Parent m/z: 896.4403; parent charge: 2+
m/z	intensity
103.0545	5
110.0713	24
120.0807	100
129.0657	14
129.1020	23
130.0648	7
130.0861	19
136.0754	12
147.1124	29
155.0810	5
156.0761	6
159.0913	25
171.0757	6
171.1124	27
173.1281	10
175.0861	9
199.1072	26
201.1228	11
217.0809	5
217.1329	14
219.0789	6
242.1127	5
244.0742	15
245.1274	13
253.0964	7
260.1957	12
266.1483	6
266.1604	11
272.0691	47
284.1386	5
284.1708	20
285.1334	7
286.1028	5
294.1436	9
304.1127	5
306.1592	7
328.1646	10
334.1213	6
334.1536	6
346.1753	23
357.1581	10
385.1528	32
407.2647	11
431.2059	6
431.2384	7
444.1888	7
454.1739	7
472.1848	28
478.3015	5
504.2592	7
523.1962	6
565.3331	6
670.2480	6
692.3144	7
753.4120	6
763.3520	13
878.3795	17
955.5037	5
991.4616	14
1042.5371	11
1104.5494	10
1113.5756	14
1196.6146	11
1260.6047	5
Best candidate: TPFWM[Oxidation]ASTTSTSAFLK (prob. 90%)
Modifications: oxidation on M5
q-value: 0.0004
Protein: Alpha-1B-glycoprotein (A1bg, Q9EPH1)
Location: 459-474
Neutral mass: 1790.866 Da
Residues the ladder does not order: T1-P2, S10-T11
Matched peaks: 120.0807 [immonium F]; 129.1020 [y1-H2O]; 130.0861 [y1-NH3]; 147.1124 [y1]; 159.0913 [immonium W]; 171.1124 [a2]; 199.1072 [b2]; 260.1957 [y2]; 328.1646 [b3-H2O]; 346.1753 [b3]; 407.2647 [y3]; 431.2059 [internal-PFW]; 478.3015 [y4]; 565.3331 [y5]; 753.4120 [y7]; 955.5037 [y9]; 1042.5371 [y10]; 1113.5756 [y11]; 1196.6146 [y12-CH4SO]; 1260.6047 [y12]

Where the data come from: This one is from Rattus norvegicus. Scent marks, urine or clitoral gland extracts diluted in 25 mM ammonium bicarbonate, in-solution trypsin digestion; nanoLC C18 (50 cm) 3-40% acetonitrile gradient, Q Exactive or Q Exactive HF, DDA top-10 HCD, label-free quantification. Experimental condition: method: nanoLC-MS/MS, data-dependent acquisition, label-free. Proteins were cut into peptides with trypsin.